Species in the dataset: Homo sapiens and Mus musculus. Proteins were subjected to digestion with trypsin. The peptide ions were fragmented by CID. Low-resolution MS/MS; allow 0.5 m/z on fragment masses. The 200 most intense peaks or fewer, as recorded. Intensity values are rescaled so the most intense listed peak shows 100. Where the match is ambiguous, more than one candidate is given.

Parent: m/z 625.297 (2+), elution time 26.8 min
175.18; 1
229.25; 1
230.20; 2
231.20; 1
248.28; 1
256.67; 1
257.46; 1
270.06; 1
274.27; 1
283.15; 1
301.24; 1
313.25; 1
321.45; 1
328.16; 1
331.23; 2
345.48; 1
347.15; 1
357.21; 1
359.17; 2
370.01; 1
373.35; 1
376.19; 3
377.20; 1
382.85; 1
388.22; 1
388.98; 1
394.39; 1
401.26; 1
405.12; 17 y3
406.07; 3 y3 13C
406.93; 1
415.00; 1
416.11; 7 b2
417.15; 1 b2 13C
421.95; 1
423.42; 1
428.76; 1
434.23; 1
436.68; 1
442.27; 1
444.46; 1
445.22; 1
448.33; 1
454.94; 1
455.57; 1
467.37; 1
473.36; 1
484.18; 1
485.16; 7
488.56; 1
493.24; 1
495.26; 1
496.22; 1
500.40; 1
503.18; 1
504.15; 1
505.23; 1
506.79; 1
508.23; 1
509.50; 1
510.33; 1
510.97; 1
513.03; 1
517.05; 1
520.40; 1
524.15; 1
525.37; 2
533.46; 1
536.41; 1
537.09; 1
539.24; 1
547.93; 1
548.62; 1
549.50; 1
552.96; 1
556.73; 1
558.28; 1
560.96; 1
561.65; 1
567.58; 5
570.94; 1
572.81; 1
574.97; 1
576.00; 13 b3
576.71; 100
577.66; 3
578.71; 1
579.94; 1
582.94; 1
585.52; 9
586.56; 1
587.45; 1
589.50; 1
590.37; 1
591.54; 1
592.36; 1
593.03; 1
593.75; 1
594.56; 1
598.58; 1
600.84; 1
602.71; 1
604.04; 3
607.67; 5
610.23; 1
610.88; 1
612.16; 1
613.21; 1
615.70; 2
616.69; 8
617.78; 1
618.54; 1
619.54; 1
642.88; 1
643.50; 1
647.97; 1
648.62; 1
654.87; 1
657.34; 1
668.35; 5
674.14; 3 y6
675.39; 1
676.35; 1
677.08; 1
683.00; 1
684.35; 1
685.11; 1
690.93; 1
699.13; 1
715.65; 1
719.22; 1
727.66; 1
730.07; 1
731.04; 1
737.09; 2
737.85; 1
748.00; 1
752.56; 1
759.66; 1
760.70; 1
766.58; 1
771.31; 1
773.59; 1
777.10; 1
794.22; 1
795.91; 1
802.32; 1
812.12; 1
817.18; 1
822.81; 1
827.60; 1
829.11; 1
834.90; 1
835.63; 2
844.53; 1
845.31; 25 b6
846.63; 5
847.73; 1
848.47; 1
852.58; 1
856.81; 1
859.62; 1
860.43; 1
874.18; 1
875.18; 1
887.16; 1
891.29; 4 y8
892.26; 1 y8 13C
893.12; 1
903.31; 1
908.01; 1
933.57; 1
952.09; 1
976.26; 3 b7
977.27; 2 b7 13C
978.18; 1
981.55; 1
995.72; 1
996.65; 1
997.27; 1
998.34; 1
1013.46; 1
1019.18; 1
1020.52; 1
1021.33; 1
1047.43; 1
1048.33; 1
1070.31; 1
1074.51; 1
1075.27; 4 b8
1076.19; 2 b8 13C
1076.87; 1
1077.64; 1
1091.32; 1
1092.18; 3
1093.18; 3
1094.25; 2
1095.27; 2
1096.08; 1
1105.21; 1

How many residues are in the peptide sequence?
Residue count: 9.

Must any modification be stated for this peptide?
Yes, the peptide bears a TMT 6/10/11-plex tag on the N-terminus and carbamidomethylation on C3.

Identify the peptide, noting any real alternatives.
[TMT6plex]-EGC[Carbamidomethyl]PGDMVR
Confidence: 99%

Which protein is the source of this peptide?
E3 ubiquitin-protein ligase DZIP3 (Dzip3, Q7TPV2, Mus musculus), residues 317 to 325.

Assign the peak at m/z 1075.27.
mz=1075.27; ion=b8; description=the first 8 residues (EGCPGDMV), charge 1+

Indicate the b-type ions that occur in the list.
b2, b3, b6, b7 and b8.

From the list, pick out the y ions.
y3, y6 and y8.